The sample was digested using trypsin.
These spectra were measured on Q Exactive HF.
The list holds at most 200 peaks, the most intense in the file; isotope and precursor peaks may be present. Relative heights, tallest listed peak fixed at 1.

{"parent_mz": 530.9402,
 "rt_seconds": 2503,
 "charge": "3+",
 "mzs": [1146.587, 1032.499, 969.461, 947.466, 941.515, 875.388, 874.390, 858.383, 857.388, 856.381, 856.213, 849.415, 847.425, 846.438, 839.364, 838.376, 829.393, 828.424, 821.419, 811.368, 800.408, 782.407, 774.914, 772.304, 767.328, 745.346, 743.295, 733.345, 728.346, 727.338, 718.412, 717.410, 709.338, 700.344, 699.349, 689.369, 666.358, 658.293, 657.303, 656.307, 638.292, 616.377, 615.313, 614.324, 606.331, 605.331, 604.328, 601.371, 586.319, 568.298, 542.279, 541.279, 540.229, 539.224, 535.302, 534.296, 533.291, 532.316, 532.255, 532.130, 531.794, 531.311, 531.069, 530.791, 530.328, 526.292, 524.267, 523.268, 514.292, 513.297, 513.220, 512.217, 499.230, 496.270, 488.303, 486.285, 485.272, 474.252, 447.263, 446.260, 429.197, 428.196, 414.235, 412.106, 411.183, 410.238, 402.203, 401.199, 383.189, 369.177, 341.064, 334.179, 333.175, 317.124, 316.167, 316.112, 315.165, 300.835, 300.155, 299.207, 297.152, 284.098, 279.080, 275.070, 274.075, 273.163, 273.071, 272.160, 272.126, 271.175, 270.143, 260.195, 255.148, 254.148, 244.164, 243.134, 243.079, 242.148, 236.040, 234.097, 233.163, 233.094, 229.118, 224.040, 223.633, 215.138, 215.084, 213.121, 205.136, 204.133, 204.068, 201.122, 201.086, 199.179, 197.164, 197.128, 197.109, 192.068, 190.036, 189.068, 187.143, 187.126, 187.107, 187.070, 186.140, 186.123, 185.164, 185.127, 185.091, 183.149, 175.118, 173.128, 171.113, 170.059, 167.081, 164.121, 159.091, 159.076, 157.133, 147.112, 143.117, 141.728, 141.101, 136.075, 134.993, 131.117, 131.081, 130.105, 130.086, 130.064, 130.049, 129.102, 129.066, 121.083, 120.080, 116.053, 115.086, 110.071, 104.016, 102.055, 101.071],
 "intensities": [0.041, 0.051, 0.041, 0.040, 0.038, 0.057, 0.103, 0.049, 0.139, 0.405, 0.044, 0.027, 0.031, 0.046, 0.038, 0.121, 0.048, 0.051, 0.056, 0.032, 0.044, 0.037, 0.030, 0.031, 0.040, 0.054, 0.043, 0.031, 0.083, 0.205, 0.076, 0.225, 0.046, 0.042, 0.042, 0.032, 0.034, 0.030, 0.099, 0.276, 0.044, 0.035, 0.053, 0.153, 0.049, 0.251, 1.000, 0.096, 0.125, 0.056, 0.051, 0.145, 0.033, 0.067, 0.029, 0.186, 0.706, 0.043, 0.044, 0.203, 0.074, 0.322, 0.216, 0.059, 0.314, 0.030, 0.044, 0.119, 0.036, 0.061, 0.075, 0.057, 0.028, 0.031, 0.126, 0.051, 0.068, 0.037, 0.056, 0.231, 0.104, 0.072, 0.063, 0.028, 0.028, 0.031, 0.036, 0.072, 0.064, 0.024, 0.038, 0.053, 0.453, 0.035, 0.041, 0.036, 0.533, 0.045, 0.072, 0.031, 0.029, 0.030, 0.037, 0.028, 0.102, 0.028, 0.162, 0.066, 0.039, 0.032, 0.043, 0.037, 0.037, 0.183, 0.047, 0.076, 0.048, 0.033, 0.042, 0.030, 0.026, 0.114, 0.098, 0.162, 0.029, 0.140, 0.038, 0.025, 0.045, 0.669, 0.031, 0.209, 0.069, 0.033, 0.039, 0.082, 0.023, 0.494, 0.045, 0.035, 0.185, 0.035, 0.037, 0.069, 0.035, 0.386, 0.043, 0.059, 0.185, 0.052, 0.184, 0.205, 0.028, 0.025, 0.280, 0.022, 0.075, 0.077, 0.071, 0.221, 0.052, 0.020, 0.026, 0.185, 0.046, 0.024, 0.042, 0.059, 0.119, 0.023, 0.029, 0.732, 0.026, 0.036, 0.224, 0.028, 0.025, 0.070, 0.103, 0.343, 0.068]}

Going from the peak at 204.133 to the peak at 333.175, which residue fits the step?
The two peaks differ by 129.042; this matches glutamate (E), residue mass 129.043.

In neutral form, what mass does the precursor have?
With 1.00728 as the proton mass, (m/z − 1.00728) × 3 = 1589.799 Da.

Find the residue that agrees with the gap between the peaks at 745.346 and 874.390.
Gap 129.044: glutamate (E), residue mass 129.043.

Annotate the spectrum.
y1 +K (147.112) | y2 +G (204.133) | y3 +E (333.175) | y4 +I (446.260) | y4++ (223.633) | y5 +S (533.291) | y6 +A (604.328) | y7 +I (717.410) | b7 (745.346) | b8 +E (874.390) | y1-H2O (129.102) | y1-NH3 (130.086) | y2-H2O (186.123) | y2-NH3 (187.107) | y3-H2O (315.165) | y6-H2O (586.319) | b2-H2O (243.079) | b4-H2O (428.196) | b5-H2O (541.279) | b6-H2O (656.307) | b7-H2O (727.338) | b8-H2O (856.381) | b9-H2O (969.461) | a1 (102.055) | a2 (233.094) | internal AS-CO (131.081) | internal IA-CO (157.133) | internal AS (159.076) | internal SI-CO (173.128) | internal IA (185.127) | internal DA (187.070) | internal MG (189.068) | internal AE (201.086) | internal SI (201.122) | internal EI-CO (215.138) | internal LD (229.118) | internal EI (243.134) | internal IAS-H2O (254.148) | internal IAS (272.160) | internal GKL (299.207) | internal LDA (300.155) | internal DAE (316.112) | internal EIAS (401.199) | internal GKLD (414.235) | internal LDAE (429.197) | y2 isotope (205.136) | a2 isotope (234.097) | internal IAS-H2O isotope (255.148) | internal IAS isotope (273.163) | y3-H2O isotope (316.167) | y3 isotope (334.179) | internal EIAS isotope (402.203) | y4 isotope (447.263) | y5 isotope (534.296) | y5 2nd isotope (535.302) | b5-H2O isotope (542.279) | y6 isotope (605.331) | y6 2nd isotope (606.331) | y7 isotope (718.412) | b7-H2O isotope (728.346) | b8-H2O isotope (857.388) | b8 isotope (875.388)

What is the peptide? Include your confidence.
EMGKLDAEIASIEGK, 99%

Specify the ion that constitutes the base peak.
m/z: 604.328 | Ion: y6 | Description: the last 6 residues (ASIEGK), charge 1+

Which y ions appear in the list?
y1, y2, y3, y4, y5, y6 and y7.

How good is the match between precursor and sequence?
theoretical_mz=530.9396; error=+1.1 ppm.